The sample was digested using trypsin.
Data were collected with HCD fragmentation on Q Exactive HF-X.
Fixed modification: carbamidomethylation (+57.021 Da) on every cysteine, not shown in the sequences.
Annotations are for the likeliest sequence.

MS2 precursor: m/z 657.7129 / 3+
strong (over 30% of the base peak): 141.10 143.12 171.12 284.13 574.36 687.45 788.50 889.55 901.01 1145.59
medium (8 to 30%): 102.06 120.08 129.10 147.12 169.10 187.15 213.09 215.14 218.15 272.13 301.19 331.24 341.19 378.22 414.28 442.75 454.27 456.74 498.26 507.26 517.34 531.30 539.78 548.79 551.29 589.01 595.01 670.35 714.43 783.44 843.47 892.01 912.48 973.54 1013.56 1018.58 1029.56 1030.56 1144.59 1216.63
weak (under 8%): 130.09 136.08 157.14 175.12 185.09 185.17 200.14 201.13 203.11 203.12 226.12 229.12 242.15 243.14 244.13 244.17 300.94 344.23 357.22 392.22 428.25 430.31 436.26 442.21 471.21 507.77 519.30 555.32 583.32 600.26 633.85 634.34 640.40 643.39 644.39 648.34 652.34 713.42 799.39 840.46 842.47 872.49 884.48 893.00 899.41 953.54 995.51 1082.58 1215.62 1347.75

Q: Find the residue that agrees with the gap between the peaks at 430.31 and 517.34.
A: Observed 87.03, residue mass 87.03, matched to serine (S).

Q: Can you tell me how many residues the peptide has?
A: The peptide is 19 residues long.

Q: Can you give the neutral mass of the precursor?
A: 1970.117 Da = 3 × (m/z − 1.00728).

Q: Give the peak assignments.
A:
147.12 y1
218.15 y2
331.24 y3
430.31 y4
517.34 y5
574.36 y6
687.45 y7
344.23 y7^2
788.50 y8
889.55 y9
1018.58 y10
1347.75 y13
901.01 y17^2
171.12 b2
840.46 b8
953.54 b9
1082.58 b10
129.10 y1-H2O
130.09 y1-NH3
200.14 y2-H2O
201.13 y2-NH3
843.47 y16-H2O^2
892.01 y17-H2O^2
583.32 b11-H2O^2
633.85 b12-H2O^2
634.34 b12-NH3^2
143.12 a2
141.10 internal-AP-CO
169.10 internal-AP
185.09 internal-PD-CO
187.15 internal-LT-CO
203.11 internal-TT
213.09 internal-PD
215.14 internal-LT
229.12 internal-DL
243.14 internal-LE
244.13 internal-DK
284.13 internal-APD
341.19 internal-PDK
357.22 internal-DKL
454.27 internal-PDKL
555.32 internal-PDKLT
670.35 internal-PDKLTD
102.06 imm(E)

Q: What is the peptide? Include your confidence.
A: VAPDKLTDLETTIGSVIAK
Confidence: 0.99

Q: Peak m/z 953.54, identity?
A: m/z 953.54 is labelled b9, which refers to the first 9 residues (VAPDKLTDL), charge 1+.